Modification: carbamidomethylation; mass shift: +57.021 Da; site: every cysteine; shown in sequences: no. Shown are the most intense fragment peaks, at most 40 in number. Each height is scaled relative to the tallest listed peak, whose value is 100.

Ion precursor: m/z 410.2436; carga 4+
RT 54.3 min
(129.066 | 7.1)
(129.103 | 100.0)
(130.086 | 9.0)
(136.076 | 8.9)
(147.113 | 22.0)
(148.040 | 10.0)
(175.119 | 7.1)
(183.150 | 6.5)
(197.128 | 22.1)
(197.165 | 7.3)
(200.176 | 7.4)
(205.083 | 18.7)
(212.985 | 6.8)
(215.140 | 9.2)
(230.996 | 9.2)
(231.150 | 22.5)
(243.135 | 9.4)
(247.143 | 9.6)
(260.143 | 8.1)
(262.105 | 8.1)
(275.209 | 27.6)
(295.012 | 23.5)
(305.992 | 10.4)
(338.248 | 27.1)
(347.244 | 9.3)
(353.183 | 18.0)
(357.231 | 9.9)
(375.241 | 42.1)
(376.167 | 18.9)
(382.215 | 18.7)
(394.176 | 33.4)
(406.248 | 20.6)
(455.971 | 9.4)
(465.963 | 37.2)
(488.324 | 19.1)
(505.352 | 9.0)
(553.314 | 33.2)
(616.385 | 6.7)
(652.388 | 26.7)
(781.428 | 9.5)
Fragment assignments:
147.113,y1
275.209,y2
406.248,y3
553.314,y4
652.388,y5
781.428,y6
375.241,b3
488.324,b4
616.385,b5
129.103,y1-H2O
130.086,y1-NH3
382.215,y6-H2O^2
357.231,b3-H2O
200.176,a2
347.244,a3
Best candidate: KVFLQQLEVFMKK, probability 0.99
Elemental formula: C78H128N18O18S | Mass error: +4.8 ppm | Explained intensity: 50% | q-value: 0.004 | Taxon: Homo sapiens

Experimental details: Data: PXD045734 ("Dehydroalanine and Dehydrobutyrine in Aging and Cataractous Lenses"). organism=Homo sapiens. Lens regions homogenized and split into water-soluble, urea-soluble and urea-insoluble fractions; reduced, alkylated, trypsin-digested, STAGE-tip cleaned; nanoLC C18 90-min gradient, Q Exactive Plus, data-dependent HCD MS/MS. Cleavage enzyme: trypsin. Fragmentation mode: HCD.